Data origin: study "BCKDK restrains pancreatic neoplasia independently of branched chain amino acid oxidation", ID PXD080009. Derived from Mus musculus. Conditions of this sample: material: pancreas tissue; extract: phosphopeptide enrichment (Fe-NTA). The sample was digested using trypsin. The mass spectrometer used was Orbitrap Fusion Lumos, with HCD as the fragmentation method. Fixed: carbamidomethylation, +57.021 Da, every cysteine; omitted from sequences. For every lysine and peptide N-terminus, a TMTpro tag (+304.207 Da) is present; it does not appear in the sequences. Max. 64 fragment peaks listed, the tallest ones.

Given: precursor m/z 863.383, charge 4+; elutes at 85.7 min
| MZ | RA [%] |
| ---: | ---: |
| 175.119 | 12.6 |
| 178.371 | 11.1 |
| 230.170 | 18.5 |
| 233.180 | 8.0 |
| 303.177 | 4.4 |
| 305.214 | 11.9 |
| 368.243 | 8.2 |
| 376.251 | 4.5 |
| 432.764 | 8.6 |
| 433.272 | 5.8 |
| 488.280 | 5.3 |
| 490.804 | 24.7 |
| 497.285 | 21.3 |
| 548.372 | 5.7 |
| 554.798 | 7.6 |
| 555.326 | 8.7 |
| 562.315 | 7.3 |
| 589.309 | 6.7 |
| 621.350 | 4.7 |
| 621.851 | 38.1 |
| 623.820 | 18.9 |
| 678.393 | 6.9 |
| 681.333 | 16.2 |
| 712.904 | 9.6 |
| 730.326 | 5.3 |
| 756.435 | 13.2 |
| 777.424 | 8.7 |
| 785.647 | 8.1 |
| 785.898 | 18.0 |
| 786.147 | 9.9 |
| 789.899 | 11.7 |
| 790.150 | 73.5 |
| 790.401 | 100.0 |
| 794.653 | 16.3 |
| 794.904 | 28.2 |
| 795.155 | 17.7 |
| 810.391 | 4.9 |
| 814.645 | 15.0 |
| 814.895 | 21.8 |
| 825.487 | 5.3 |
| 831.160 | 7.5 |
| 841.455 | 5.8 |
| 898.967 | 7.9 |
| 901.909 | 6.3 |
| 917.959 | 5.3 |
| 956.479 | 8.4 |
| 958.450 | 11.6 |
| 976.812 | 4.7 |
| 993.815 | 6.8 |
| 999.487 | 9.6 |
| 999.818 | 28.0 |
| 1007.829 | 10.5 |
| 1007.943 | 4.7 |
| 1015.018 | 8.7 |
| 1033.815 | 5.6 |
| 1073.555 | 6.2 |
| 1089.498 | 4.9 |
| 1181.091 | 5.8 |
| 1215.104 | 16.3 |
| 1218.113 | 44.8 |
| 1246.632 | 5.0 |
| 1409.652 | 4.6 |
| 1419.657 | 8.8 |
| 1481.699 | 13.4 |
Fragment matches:
175.12: y1
303.18: y2
368.24: y3++
432.76: y4++
497.29: y5++
554.80: y6++
433.27: b1
490.80: b3++
621.85: b5++
678.39: b6++
488.28: y5-H2O++
589.31: y7-H3PO4++
730.33: y9-H3PO4++
712.90: b7-H3PO4++
777.42: b8-H3PO4++
841.46: b9-H3PO4++
305.21: cleaved tag
Best candidate: QKDFDIS[Phospho]EQNDS[Phospho]S[Phospho]DEEKQR
Estimated confidence: 0.98
Monoisotopic mass: 3449.5248 Da
Intensity explained: 22%
Cleavages seen: 10 of 18
Protein's organism: Mus musculus
Precursor neutral mass: 3449.503 Da